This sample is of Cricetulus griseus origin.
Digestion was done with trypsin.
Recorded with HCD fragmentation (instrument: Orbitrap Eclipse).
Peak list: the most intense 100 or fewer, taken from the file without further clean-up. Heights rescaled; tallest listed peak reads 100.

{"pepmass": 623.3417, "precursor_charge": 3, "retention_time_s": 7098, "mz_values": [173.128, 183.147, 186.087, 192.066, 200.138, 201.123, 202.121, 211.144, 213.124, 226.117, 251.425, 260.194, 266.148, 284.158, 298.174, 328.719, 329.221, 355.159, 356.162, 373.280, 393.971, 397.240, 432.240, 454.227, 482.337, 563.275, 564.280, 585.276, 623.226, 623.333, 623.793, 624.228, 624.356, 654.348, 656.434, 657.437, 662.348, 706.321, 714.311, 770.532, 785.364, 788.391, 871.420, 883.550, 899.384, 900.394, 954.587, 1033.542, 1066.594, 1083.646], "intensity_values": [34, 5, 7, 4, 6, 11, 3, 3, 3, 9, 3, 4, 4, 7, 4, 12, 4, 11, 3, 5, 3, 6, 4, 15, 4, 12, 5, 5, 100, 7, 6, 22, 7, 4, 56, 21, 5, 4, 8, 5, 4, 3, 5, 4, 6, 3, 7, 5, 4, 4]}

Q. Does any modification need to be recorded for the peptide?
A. No, nothing to report.

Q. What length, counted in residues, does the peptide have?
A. 17 amino acid residues.

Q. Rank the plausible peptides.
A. SLPQEVMEANLPSVLLK
Estimated probability: 0.99

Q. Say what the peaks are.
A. y2 260.194 | y3 373.280 | y6 656.434 | y6^2 328.719 | y8 883.550 | y9 954.587 | y10 1083.646 | b2 201.123 | b3 298.174 | b6 654.348 | y10-NH3 1066.594 | a2 173.128 | int. LP-CO 183.147 | int. AN 186.087 | int. LP 211.144 | int. PQ 226.117 | int. PSV-H2O 266.148 | int. PSV 284.158 | int. PQE 355.159 | int. LPSV 397.240 | int. PQEV 454.227 | int. PQEVME 714.311 | y6^2+i 329.221 | int. PQE+i 356.162 | y6+i 657.437

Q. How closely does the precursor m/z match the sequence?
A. The expected m/z is 623.3448, making the error -4.9 ppm.

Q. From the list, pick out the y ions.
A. y2, y3, y6, y8, y9 and y10.

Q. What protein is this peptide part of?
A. Putative small subunit processome component 20 like protein (H671_1g1908, A0A061IKS1), residues 1838 to 1854 (not unique: other genes encoding it, 1).